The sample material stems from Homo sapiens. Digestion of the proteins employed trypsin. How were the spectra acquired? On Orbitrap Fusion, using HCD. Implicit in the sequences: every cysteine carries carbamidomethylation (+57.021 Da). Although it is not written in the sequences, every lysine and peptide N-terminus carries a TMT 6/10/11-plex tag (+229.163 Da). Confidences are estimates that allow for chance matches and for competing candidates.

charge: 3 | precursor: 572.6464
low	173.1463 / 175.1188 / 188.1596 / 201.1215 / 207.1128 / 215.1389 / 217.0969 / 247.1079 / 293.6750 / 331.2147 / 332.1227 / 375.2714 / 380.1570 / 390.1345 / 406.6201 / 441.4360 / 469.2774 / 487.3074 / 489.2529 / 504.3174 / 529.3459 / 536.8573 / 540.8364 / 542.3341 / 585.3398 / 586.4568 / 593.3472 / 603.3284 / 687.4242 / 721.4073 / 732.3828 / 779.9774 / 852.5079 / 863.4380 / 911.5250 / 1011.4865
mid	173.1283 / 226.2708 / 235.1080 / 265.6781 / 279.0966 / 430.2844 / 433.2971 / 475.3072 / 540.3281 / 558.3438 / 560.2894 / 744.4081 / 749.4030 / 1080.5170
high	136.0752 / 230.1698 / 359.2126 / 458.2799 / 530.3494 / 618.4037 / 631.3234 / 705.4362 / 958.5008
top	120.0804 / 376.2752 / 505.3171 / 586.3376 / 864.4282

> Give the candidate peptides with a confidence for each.
EVQYDFSLEK
Chance of being right: 0.99

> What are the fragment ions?
120.0804 → immonium F
136.0752 → immonium Y
173.1283 → internal SL-CO
201.1215 → internal SL
207.1128 → internal FS-CO
217.0969 → internal FS-H2O
230.1698 → tag ion
235.1080 → internal FS
279.0966 → internal YD
331.2147 → a1
359.2126 → b1
376.2752 → y1
430.2844 → a2
458.2799 → b2
487.3074 → y2-H2O
505.3171 → y2
558.3438 → a3
586.3376 → b3
618.4037 → y3
687.4242 → y4-H2O
705.4362 → y4
721.4073 → a4
732.3828 → b4-NH3
749.4030 → b4
852.5079 → y5
864.4282 → b5
1080.5170 → b7-H2O

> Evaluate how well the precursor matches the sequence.
From the calculated m/z, 572.6467, an error of -0.6 ppm follows.

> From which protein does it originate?
Ubiquitin-associated protein 1 (UBAP1, Q9NZ09), residues 51 to 60.

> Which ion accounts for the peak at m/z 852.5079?
m/z 852.5079 is y5: the last 5 residues (FSLEK), charge 1+.